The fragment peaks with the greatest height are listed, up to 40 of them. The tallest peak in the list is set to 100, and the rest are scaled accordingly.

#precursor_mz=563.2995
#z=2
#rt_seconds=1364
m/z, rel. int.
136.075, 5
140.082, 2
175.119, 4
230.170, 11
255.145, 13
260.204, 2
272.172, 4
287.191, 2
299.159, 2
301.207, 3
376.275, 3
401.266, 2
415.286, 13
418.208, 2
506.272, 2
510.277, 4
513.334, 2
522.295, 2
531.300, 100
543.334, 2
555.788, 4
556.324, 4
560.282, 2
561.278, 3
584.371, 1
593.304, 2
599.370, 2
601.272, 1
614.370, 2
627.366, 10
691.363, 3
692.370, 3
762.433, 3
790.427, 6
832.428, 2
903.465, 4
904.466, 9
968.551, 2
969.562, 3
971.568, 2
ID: (tmt)-GM(ox)VSAYPR
Assignment confidence: 99%
Mods: a TMT 6/10/11-plex tag on the N-terminus and oxidation on M2
Chemical formula: C46[13C]4H81N12[15N]O14S
Monoisotopic mass: 1124.5851 Da
Precursor mass error: -0.6 ppm
Matched intensity: 68%
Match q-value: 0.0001
Measured neutral mass: 1124.584 Da
Assigned peaks: 136.075 [imm(Y)], 175.119 [y1], 230.170 [intact tag], 255.145 [y2-NH3], 272.172 [y2], 287.191 [b1], 418.208 [y3-NH3], 506.272 [y4], 531.300 [p-CH4SO(2+)], 593.304 [y5], 627.366 [b5-CH4SO], 691.363 [b5], 692.370 [y6], 790.427 [b6-CH4SO]

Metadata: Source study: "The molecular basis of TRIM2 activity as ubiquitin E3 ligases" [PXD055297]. Organisms in this study: Homo sapiens and Mus musculus. The sample: method: TMT isobaric labelling, high pH reversed-phase fractionation, nanoLC-MS/MS DDA; fraction: fraction 11. The proteins underwent trypsin digestion. Peptide fragmentation: HCD.